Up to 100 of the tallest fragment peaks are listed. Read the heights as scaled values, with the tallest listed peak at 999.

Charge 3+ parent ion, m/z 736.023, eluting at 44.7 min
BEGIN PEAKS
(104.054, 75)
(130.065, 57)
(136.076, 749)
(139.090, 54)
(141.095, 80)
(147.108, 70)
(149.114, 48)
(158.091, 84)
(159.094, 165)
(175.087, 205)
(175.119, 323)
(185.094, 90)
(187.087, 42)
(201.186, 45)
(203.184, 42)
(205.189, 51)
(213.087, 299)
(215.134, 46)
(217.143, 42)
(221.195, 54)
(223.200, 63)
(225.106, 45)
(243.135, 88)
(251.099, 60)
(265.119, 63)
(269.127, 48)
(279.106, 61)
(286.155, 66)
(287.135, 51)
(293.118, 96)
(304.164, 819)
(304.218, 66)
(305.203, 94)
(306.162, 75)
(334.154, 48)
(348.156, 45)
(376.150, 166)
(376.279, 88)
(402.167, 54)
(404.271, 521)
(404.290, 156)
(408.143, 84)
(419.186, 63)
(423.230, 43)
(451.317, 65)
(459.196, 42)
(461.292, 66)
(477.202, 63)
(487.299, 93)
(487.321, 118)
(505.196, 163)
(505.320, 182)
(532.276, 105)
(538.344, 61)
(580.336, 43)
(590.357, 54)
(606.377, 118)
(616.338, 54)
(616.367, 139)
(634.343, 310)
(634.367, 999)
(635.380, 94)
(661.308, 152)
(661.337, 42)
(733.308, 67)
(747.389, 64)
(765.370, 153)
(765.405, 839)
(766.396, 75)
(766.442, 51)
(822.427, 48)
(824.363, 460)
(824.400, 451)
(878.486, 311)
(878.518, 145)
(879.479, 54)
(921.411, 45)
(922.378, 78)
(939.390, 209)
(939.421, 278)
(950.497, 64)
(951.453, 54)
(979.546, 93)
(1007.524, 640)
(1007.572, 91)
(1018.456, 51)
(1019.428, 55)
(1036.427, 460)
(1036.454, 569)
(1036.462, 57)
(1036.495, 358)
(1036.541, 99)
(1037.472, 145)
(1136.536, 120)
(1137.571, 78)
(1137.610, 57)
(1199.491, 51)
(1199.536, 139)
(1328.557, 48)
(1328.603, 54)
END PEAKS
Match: [iTRAQ8plex]-VTEMLEYPDYELDER (high)
PTMs: an iTRAQ 8-plex tag on the N-terminus; Molecular formula: C90[13C]7H148N21[15N]O34S; Intensity explained: 54%; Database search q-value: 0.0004; Source protein: Titin (TTN, A0ABI8A553); Position in protein: 32270-32284; Organism: Felis catus
What each peak is:
m/z 175.119: y1
m/z 304.164: y2
m/z 419.186: y3
m/z 532.276: y4
m/z 661.308: y5
m/z 824.363: y6
m/z 939.390: y7
m/z 1036.462: y8
m/z 1199.536: y9
m/z 1328.557: y10
m/z 404.271: b1
m/z 505.320: b2
m/z 634.367: b3
m/z 765.405: b4
m/z 878.486: b5
m/z 1007.524: b6
m/z 158.091: y1-NH3
m/z 286.155: y2-H2O
m/z 287.135: y2-NH3
m/z 402.167: y3-NH3
m/z 921.411: y7-H2O
m/z 922.378: y7-NH3
m/z 1018.456: y8-H2O
m/z 1019.428: y8-NH3
m/z 487.321: b2-H2O
m/z 616.367: b3-H2O
m/z 747.389: b4-H2O
m/z 376.279: a1
m/z 606.377: a3
m/z 213.087: int PD
m/z 376.150: int YPD
m/z 104.054: imm. M
m/z 136.076: imm. Y

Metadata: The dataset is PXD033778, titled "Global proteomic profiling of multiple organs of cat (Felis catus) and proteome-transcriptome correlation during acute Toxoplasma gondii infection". The biological source of the sample is Felis catus. Conditions of this sample: time: 7 days post-infection. Proteolysis: trypsin. Acquisition instrument: TripleTOF 5600.